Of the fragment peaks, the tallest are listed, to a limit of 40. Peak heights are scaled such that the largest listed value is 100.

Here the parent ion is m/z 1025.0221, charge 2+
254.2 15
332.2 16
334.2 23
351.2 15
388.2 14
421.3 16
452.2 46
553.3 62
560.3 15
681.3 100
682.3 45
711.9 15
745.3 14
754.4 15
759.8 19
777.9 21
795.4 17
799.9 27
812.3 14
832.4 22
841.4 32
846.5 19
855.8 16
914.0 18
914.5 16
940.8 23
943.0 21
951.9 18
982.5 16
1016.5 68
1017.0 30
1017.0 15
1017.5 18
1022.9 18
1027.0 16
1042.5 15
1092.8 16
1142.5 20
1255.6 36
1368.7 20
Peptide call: GPGISRMNDLTIIQTTQGF (confidence 90%)
PTMs: none; Theoretical neutral mass: 2048.0361 Da; Mass error: -3.1 ppm; Share of listed intensity explained: 51%; Backbone bonds with an ion: 7 of 18; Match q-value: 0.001; Protein's organism: Homo sapiens; Specificity: one end was not made by the enzyme; Order not shown by the fragments: G1-T11, G18-F19
Fragment annotation:
254.2 15 unassigned
332.2 16 unassigned
334.2 23 y3-17
351.2 15 y3
388.2 14 unassigned
421.3 16 unassigned
452.2 46 y4
553.3 62 y5
560.3 15 unassigned
681.3 100 y6
682.3 45 y6 M+1
711.9 15 unassigned
745.3 14 unassigned
754.4 15 unassigned
759.8 19 unassigned
777.9 21 unassigned
795.4 17 b8-18
799.9 27 unassigned
812.3 14 unassigned
832.4 22 unassigned
841.4 32 unassigned
846.5 19 unassigned
855.8 16 unassigned
914.0 18 b17(2+)
914.5 16 unassigned
940.8 23 unassigned
943.0 21 unassigned
951.9 18 unassigned
982.5 16 unassigned
1016.5 68 precursor-18(2+)
1017.0 30 precursor-17(2+)
1017.0 15 unassigned
1017.5 18 unassigned
1022.9 18 unassigned
1027.0 16 unassigned
1042.5 15 unassigned
1092.8 16 unassigned
1142.5 20 b11
1255.6 36 b12
1368.7 20 b13

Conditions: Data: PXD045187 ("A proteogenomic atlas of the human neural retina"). Sample origin: Homo sapiens. Sample conditions: material: neural retina; clinical group: healthy (no visual impairment). Digestion was done with chymotrypsin. Acquired on timsTOF Pro 2. Fragment masses are of low resolution, good to about 0.5 m/z.